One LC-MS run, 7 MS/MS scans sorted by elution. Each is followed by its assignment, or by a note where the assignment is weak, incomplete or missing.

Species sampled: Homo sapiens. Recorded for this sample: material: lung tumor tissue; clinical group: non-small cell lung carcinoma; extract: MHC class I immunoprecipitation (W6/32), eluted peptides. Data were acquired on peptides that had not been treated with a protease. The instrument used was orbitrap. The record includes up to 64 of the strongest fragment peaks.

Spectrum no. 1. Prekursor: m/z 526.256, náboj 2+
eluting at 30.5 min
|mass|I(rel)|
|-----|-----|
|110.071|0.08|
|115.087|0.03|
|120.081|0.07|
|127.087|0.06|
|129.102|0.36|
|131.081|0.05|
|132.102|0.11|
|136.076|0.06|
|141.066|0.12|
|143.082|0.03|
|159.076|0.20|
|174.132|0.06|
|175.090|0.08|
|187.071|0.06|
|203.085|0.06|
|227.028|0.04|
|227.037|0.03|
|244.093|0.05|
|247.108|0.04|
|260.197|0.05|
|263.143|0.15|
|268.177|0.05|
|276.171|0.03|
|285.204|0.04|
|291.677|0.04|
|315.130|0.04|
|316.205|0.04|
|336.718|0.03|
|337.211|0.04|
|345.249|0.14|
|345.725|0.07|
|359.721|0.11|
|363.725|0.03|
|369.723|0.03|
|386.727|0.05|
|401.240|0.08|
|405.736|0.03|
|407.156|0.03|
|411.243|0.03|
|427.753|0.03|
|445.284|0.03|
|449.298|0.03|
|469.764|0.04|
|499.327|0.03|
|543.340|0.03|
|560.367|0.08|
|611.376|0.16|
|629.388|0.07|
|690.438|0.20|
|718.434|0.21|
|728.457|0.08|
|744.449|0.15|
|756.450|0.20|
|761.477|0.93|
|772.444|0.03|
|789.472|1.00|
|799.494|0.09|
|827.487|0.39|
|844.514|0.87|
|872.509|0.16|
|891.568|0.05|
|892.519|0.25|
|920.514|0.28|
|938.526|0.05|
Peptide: no peptide assigned

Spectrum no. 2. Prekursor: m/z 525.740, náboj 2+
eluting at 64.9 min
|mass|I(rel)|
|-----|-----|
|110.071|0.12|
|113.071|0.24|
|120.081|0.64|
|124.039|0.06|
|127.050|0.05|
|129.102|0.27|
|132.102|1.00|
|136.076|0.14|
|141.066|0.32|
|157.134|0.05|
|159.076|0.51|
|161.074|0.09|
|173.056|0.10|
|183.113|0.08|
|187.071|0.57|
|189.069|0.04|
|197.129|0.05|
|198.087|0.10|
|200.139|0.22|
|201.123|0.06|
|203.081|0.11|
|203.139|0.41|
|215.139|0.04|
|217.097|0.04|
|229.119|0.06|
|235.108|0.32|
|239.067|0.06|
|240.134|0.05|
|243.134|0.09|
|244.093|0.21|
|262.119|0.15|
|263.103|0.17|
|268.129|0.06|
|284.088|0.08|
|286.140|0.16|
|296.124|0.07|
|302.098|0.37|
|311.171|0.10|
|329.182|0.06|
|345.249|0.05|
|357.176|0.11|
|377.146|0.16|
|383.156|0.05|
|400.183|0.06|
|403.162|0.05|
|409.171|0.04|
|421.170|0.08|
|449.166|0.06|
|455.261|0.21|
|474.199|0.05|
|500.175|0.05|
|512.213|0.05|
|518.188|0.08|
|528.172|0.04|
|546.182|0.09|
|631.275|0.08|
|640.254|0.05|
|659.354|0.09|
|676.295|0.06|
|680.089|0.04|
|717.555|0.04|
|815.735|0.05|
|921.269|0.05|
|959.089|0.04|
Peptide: GEDFNLGDAL
Conf.: probable, 95%
Lower-ranked matches: none found
Ion assignments: imm(F) at 120.081, y1+ at 132.102, a2+ at 159.076, internal GD at 173.056, b2+ at 187.071, y2+ at 203.139, internal DF-CO at 235.108, internal GDA at 244.093, internal FN at 262.119, internal DF at 263.103, b3-H2O+ at 284.088, internal LGD at 286.140, b3+ at 302.098, y4-H2O+ at 357.176, internal DFN at 377.146, internal NLGD at 400.183, a4+ at 421.170, b4+ at 449.166, b5-NH3+ at 546.182, b6+ at 676.295

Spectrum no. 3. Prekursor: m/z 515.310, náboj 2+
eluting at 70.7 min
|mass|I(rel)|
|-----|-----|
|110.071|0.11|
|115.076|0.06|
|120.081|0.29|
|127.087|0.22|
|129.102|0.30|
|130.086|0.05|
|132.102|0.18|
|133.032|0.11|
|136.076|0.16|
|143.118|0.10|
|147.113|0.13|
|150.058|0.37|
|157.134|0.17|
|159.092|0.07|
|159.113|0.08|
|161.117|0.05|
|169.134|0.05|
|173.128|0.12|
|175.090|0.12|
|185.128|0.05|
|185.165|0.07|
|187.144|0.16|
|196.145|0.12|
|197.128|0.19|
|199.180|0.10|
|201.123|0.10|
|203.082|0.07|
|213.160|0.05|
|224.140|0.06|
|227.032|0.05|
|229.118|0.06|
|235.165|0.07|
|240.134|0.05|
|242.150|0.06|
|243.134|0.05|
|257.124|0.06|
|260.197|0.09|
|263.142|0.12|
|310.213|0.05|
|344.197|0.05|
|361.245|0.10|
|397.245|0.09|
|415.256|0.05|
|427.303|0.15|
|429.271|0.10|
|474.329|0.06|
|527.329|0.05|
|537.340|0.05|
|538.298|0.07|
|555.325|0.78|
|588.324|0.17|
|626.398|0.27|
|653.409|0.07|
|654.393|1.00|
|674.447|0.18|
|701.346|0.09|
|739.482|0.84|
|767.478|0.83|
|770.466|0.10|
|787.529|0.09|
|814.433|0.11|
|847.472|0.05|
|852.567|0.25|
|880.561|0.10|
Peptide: GRIVEVLLM
Conf.: probable, 85%
Lower-ranked matches: none found
Ion assignments: y1+ at 150.058, y2+ at 263.142, a5+ at 527.329, b5-NH3+ at 538.298, b5+ at 555.325, a6+ at 626.398, b6+ at 654.393, a7+ at 739.482, b7+ at 767.478, a8+ at 852.567, b8+ at 880.561

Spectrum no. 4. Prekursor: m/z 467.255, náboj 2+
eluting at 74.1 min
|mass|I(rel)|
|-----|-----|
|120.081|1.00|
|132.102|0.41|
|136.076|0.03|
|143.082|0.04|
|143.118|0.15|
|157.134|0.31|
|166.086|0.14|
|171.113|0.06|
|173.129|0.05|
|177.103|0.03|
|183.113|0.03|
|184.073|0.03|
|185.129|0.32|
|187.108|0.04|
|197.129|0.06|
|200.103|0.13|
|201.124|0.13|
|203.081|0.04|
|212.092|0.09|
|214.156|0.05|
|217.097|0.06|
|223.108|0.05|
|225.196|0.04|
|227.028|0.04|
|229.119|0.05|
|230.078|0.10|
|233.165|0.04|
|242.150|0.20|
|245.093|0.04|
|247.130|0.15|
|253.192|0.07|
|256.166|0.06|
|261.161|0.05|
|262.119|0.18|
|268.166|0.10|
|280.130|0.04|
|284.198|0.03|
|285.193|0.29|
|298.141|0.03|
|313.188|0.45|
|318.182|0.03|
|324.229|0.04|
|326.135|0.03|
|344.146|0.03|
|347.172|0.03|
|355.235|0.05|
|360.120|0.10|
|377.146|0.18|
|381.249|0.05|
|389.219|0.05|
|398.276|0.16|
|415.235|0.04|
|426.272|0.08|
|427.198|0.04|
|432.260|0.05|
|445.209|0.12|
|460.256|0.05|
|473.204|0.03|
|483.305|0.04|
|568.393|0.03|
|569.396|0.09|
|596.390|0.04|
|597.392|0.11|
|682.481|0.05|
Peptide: IAAGIFNDL
Conf.: probable, 95%
Lower-ranked matches: none found
Ion assignments: imm(F) at 120.081, y1+ at 132.102, internal AA at 143.082, internal GI-CO at 143.118, a2+ at 157.134, internal GI at 171.113, b2+ at 185.129, internal AAG at 200.103, y2-H2O+ at 229.119, internal ND at 230.078, internal IF-CO at 233.165, internal AGI at 242.150, y2+ at 247.130, b3+ at 256.166, internal IF at 261.161, internal FN at 262.119, a4+ at 285.193, b4+ at 313.188, internal GIF at 318.182, y3-NH3+ at 344.146, internal FND at 377.146, internal AGIF at 389.219, a5+ at 398.276, b5+ at 426.272

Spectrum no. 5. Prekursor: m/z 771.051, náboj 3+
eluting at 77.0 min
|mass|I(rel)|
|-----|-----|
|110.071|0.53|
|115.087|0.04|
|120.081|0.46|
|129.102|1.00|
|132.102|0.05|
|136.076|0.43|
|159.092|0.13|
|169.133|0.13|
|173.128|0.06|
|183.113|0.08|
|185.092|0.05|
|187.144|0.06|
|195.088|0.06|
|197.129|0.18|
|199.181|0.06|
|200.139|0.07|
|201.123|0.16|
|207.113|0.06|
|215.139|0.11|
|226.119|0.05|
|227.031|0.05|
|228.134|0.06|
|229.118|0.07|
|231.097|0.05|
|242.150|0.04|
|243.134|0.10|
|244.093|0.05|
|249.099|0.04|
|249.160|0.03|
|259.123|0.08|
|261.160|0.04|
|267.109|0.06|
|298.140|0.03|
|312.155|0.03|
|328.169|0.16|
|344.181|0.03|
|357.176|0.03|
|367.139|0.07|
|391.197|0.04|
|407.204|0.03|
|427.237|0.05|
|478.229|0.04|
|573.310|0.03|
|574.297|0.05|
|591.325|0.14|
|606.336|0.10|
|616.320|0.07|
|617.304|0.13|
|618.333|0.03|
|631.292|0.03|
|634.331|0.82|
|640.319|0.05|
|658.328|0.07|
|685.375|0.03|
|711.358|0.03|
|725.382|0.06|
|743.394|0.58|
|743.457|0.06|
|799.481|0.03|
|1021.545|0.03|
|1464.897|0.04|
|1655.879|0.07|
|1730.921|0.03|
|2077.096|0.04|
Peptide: unidentified

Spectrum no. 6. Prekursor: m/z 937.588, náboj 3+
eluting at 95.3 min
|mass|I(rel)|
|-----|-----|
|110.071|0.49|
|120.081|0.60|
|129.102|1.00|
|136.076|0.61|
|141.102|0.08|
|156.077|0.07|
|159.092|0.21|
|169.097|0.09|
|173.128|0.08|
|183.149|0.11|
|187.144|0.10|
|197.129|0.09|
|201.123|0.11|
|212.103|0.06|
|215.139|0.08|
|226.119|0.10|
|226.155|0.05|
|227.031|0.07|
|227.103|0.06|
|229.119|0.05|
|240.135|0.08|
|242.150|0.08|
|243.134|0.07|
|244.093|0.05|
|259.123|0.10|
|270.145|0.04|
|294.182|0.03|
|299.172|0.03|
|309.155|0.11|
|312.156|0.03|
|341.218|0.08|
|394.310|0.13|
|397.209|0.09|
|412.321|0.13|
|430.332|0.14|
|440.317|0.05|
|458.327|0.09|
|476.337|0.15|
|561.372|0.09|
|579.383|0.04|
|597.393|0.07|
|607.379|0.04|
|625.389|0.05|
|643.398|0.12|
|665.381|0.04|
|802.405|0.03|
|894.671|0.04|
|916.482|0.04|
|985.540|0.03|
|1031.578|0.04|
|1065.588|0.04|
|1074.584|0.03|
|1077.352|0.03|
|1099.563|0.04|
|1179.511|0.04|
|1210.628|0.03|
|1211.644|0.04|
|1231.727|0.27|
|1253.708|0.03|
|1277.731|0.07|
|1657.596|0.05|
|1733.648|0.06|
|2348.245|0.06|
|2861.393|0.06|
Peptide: no reliable match

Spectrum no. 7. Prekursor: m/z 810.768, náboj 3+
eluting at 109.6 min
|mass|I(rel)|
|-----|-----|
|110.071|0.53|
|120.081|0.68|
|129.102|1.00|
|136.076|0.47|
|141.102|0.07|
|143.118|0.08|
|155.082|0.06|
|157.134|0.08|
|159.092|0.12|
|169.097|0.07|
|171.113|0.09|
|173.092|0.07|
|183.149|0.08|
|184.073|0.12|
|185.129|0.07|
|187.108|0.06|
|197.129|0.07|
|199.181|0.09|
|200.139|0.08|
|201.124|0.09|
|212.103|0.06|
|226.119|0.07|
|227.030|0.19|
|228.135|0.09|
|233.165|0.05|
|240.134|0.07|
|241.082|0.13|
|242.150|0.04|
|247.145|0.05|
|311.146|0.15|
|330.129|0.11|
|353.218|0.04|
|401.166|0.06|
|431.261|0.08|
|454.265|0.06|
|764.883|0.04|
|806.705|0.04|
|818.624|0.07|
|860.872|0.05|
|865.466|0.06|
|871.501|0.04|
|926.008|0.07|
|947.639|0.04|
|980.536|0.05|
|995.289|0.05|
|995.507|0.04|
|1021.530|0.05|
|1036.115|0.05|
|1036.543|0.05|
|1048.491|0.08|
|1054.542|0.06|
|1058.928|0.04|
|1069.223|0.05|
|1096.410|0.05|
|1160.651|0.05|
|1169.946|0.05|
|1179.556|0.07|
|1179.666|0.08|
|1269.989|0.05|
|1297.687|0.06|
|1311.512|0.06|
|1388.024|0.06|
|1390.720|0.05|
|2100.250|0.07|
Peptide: unidentified